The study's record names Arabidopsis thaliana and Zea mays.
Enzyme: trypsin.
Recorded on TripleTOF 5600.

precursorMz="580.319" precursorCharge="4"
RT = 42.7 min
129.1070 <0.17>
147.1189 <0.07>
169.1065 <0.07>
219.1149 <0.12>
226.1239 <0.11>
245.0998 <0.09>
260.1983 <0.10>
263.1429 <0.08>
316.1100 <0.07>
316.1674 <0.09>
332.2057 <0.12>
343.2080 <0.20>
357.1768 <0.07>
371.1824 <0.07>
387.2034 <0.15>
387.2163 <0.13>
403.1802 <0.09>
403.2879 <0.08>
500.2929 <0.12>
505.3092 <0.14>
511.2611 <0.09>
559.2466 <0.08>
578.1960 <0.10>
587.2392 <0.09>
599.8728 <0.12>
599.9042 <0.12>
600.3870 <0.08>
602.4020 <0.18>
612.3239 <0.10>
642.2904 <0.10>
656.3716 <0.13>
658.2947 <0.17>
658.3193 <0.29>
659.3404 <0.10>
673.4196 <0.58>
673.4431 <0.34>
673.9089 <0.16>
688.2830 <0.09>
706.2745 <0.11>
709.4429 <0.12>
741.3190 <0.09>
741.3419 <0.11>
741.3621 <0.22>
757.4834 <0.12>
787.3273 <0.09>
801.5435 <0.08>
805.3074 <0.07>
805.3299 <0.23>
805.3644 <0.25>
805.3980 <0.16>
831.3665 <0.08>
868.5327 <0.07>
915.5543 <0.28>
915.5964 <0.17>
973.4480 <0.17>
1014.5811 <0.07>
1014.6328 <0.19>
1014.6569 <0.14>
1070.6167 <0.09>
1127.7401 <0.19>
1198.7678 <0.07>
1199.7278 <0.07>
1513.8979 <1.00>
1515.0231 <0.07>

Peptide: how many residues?
A total of 22 residues.

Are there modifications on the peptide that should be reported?
Yes, record oxidation on M7.

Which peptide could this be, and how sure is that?
VKDEEGM[Oxidation]PAFALVNKATGLAIK
Confidence in the match: 0.99

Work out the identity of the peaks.
1513.90  y15
673.42  y7
915.55  y9
805.33  b7
343.21  b3
1127.74  y11
1014.63  y10
602.40  y6
973.45  b9
658.29  b6
387.20  int PAFA
505.31  y15+++
656.37  y7-NH3
757.48  y15++
219.11  int AF
599.87  y12++
500.29  int PAFAL
741.34  b7-CH4SO
260.20  y2
659.34  y19+++
403.18  b7++
787.33  b7-H2O
316.17  int PAF
245.10  int M[Oxidation]P
801.54  y8
1198.77  y12
316.11  int EEG